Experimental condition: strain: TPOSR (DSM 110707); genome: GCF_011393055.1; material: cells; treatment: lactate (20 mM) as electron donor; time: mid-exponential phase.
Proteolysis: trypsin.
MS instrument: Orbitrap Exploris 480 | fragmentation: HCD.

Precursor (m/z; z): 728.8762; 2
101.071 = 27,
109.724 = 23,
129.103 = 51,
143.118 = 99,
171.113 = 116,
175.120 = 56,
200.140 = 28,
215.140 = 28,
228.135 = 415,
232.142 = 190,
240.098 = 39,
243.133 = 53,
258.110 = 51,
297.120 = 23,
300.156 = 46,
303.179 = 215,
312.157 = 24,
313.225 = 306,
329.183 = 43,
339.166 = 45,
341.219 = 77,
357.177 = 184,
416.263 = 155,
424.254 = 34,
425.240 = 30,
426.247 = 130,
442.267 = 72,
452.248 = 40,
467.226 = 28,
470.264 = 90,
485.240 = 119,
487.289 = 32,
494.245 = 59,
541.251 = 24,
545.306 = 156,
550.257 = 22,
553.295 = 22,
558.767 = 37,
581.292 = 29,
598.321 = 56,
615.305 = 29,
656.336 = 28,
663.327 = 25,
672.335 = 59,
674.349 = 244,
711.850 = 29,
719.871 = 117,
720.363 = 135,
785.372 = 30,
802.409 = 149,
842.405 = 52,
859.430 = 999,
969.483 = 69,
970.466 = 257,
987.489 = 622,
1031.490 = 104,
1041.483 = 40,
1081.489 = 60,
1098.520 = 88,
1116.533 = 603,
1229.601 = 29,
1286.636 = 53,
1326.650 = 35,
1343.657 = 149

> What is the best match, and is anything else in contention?
IGGLEQGQEELAGR - 0.99

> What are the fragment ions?
175.12 = y1, 232.14 = y2, 303.18 = y3, 416.26 = y4, 545.31 = y5, 674.35 = y6, 802.41 = y7, 859.43 = y8, 987.49 = y9, 494.25 = y9^2, 1116.53 = y10, 558.77 = y10^2, 615.31 = y11^2, 1286.64 = y12, 1343.66 = y13, 672.34 = y13^2, 171.11 = b2, 228.14 = b3, 341.22 = b4, 470.26 = b5, 598.32 = b6, 1041.48 = b10, 656.34 = y6-H2O, 842.41 = y8-NH3, 969.48 = y9-H2O, 970.47 = y9-NH3, 485.24 = y9-H2O^2, 1098.52 = y10-H2O, 550.26 = y10-NH3^2, 663.33 = y13-H2O^2, 452.25 = b5-H2O, 581.29 = b6-NH3, 143.12 = a2, 200.14 = a3, 313.23 = a4, 442.27 = a5, 719.87 = p-H2O^2, 720.36 = p-NH3^2, 215.14 = internal LE-CO, 240.10 = internal EQ-H2O, 243.13 = internal LE, 258.11 = internal EQ, 300.16 = internal GLE, 357.18 = internal GGLE, 101.07 = imm Q

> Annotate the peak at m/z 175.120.
Peak m/z 175.120 -> y1: the last residue (R), charge 1+.

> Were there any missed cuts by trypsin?
It has none.

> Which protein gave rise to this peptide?
Chromosome partition protein Smc (SAMN02745219_02459, A0A1M6IZG0, Desulfofundulus thermosubterraneus), residues 34 to 47.